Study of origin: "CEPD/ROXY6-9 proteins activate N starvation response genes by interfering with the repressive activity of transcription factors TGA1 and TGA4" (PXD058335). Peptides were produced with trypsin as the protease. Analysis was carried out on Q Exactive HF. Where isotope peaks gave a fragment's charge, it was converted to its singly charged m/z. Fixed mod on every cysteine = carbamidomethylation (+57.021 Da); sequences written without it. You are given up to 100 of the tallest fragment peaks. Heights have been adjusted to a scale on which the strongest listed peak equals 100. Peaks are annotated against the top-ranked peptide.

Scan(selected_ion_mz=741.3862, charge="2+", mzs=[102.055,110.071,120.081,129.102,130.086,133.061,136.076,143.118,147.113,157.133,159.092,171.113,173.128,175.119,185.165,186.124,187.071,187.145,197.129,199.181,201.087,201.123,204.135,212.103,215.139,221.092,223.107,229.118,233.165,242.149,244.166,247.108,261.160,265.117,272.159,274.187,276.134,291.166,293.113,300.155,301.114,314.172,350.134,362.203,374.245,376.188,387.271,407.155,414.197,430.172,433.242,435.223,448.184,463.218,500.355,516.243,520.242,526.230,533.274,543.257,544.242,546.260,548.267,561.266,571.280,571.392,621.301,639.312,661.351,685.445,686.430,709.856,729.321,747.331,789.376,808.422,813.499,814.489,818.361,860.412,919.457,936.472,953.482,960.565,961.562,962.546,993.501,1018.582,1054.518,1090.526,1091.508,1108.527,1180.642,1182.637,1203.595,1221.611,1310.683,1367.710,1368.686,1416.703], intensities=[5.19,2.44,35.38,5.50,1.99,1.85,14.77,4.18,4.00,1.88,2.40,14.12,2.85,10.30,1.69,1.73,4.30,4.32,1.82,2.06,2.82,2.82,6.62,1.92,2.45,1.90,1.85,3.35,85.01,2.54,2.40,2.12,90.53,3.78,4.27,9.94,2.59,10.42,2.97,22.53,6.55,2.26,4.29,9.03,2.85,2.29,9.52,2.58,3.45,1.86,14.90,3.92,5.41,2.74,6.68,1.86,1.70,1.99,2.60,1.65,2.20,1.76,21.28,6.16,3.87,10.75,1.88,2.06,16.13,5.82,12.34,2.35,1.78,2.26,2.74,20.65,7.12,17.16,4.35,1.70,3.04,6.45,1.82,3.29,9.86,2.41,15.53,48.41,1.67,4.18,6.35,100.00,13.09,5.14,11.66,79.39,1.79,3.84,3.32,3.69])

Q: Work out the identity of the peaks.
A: immonium F 120.081; y1-H2O 129.102; y1-NH3 130.086; y1 147.113; y2-H2O 186.124; int DA 187.071; int IN[Deamidated]-CO 201.123; y2 204.135; int IN[Deamidated] 229.118; a2 233.165; b2 261.160; int QF 276.134; y3 291.166; int IDA 300.155; int N[Deamidated]GQ 301.114; y4 362.203; b3 374.245; int FIN[Deamidated] 376.188; int IN[Deamidated]GQ 414.197; y5 433.242; int N[Deamidated]GQF 448.184; y6 548.267; y7 661.351; y8 808.422; y9-NH3 919.457; y9 936.472; y10 993.501; y11-H2O 1090.526; y11-NH3 1091.508; y11 1108.527; y12-H2O 1203.595; y12 1221.611; y13 1368.686

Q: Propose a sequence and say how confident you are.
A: LFIN[Deamidated]GQFIDAASGK (high, 99%)

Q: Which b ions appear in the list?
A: b2 and b3.

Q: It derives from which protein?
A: Aldehyde dehydrogenase family 2 member C4 (ALDH2C4, Q56YU0), residues 22 to 35 (other genes whose proteins hold it: 1).

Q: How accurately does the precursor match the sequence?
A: The deviation from the calculated m/z of 741.3854 is +1.1 ppm.